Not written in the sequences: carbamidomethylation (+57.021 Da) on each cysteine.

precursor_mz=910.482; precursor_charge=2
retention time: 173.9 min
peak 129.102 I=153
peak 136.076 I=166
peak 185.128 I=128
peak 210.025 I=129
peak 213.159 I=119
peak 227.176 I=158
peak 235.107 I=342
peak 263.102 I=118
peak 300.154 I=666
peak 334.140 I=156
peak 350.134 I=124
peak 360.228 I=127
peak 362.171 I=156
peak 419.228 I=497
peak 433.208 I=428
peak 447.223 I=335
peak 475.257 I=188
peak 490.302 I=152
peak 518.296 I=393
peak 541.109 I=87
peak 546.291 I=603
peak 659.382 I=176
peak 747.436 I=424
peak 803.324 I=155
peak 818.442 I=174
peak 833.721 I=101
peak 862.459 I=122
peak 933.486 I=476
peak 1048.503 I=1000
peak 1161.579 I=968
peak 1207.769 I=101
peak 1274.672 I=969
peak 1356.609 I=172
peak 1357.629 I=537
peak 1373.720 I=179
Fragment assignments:
- y4, 490.302
- y7, 818.442
- y8, 933.486
- y9, 1048.503
- y10, 1161.579
- y11, 1274.672
- y12, 1373.720
- b2, 185.128
- b3, 300.154
- b4, 447.223
- b5, 546.291
- b6, 659.382
- y1-H2O, 129.102
- a4, 419.228
- a5, 518.296
- internal-VL, 213.159
- internal-LI, 227.176
- internal-DF-CO, 235.107
- internal-DF, 263.102
- internal-ADF, 334.140
- internal-FVL, 360.228
- internal-DFV, 362.171
- internal-ADFV, 433.208
- internal-DFVL, 475.257
Match: LADFVLIDDVNDMIVK 99%
Modifications: none
Explained intensity: 80%
Bonds covered: 9 of 15
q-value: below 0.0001
Protein match: Sugar phosphate phosphatase (CELE_F31D4.2, O45417)
Organism: Caenorhabditis elegans

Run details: The sample originates from Caenorhabditis elegans. Sample conditions: material: whole worms; extract: tryptic digest of worm lysate. The proteins underwent trypsin digestion. Instrument | Q Exactive.